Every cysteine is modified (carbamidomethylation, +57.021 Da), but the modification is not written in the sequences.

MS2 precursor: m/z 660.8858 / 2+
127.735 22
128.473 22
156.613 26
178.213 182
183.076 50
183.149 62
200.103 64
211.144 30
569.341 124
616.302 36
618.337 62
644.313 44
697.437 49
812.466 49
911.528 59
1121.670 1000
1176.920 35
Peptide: AQPIVDKPSPIR - strong, 90%
PTMs: none
Theoretical neutral mass: 1319.7561 Da
Explained intensity: 78%
Bonds covered: 5 of 11
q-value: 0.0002
Protein: Uncharacterized protein LOC113494126 isoform X1 (LOC113494126, A0A7E5VIJ3)
Protein positions: 3447-3458
Taxon: Trichoplusia ni
Measured neutral mass: 1319.757 Da
Order taken from the database: A1-Q2, P3-I4, P8-R12
Ions assigned:
m/z 1121.670: y10
m/z 569.341: y5
m/z 200.103: b2
m/z 183.149: internal-PI-CO
m/z 911.528: y8
m/z 183.076: b2-NH3
m/z 812.466: y7
m/z 697.437: y6
m/z 211.144: internal-PI

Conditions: Species in the dataset: Spodoptera frugiperda and Trichoplusia ni. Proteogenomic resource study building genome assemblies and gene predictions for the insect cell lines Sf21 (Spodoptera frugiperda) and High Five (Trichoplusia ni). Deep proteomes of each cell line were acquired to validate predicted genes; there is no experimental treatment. Recorded for this sample: strain: High Five; material: cells; extract: tryptic peptides, high pH reversed-phase prefractionated; method: MaxQuant Andromeda peak list, HCD FTMS. The sample was digested using trypsin. Processing: isotope clusters collapsed and converted to charge 1; other peaks left as measured.